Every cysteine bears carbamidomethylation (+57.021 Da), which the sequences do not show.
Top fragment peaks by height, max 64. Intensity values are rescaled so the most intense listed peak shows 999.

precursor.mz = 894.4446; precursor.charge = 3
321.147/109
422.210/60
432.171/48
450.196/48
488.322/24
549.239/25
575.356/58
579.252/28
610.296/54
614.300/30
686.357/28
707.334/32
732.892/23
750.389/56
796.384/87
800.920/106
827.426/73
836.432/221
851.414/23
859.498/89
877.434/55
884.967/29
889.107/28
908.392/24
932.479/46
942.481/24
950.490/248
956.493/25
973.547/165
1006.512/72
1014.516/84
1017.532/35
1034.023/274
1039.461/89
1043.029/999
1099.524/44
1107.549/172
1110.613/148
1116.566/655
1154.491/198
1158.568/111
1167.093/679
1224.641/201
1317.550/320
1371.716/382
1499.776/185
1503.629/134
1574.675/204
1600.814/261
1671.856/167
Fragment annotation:
b5 450.196
y4 488.322
y5 575.356
b6-H2O 579.252
y12^2 686.357
y13^2 750.389
y14^2 800.920
y15-H2O^2 827.426
y15^2 836.432
y8 859.498
y17^2 950.490
y9 973.547
y18^2 1014.516
y19-H2O^2 1034.023
y19^2 1043.029
y20-H2O^2 1107.549
y10 1110.613
y20^2 1116.566
y21-NH3^2 1158.568
y21^2 1167.093
y11 1224.641
y12 1371.716
y13 1499.776
y14 1600.814
y15 1671.856
Putative IDs:
* GAGYTFGQDIATQFNHNNGLSLISR 99%
Mods: none
Formula: C117H177N35O38
Precursor mass error: +4.7 ppm
Matched intensity: 75%
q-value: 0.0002
Precursor neutral mass: 2680.312 Da
Probably mixed in: VIAWYDNEWGYSQR, charge 2, m/z 893.92; its peaks: y5 610.296, y8 1039.461, y9 1154.491, y10 1317.550, y11 1503.629, y12 1574.675

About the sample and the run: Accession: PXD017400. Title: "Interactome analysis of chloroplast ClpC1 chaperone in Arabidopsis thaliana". Taxon: Arabidopsis thaliana. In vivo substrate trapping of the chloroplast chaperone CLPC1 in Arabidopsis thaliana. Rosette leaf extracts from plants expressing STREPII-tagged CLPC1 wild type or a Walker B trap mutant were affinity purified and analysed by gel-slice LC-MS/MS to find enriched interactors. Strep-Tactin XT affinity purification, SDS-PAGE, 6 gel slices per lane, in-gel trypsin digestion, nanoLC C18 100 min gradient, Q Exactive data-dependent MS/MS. The sample: material: rosette leaf, StrepTactin affinity eluate. Proteins were cut into peptides with trypsin. Which instrument? Q Exactive.